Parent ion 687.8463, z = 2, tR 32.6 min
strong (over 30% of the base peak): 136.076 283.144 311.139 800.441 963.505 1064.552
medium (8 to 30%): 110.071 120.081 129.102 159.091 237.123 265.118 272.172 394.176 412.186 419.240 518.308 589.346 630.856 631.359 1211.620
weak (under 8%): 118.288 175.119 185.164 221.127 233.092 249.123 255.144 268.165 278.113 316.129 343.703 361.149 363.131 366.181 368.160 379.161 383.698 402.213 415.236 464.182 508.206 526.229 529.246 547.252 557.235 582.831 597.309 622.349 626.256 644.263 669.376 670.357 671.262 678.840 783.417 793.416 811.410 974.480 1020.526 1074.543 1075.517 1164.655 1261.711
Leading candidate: YFTYNPAVFPR
Certainty: 99%
Molecular formula: C68H91N15O16
Mass error: +0.9 ppm
Explained intensity: 80%
Bond coverage: 10 of 10
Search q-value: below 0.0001
Residues the ladder does not order: none
Fragment assignments: 1064.552 is y9 | 283.144 is a2 | 800.441 is y7 | 136.076 is immonium Y | 963.505 is y8 | 311.139 is b2 | 120.081 is immonium F | 419.240 is y3 | 394.176 is b3-18 | 412.186 is b3 | 272.172 is y2 | 237.123 is int(TY-28) | 589.346 is y5 | 1211.620 is y10 | 518.308 is y4 | 265.118 is int(TY) | 343.703 is y6^2 | 175.119 is y1 | 249.123 is int(FT) | 278.113 is int(YN) | 379.161 is int(TYN) | 255.144 is y2-17 | 669.376 is y6-17 | 402.213 is y3-17 | 268.165 is int(PAV) | 783.417 is y7-17 | 557.235 is b4-18 | 597.309 is y10-18^2 | 361.149 is int(TYN-18) | 415.236 is int(PAVF) | 678.840 is precursor-18^2 | 221.127 is int(FT-28) | 526.229 is int(FTYN)

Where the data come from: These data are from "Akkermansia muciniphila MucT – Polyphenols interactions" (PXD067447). The sample was obtained from Akkermansia muciniphila ATCC BAA-835. Sample conditions: strain: MucT (ATCC BAA-835); material: cells; medium: basal medium; treatment: vehicle control; time: 21 h. The sample was digested using trypsin. Recorded with HCD fragmentation (instrument: Orbitrap Exploris 480).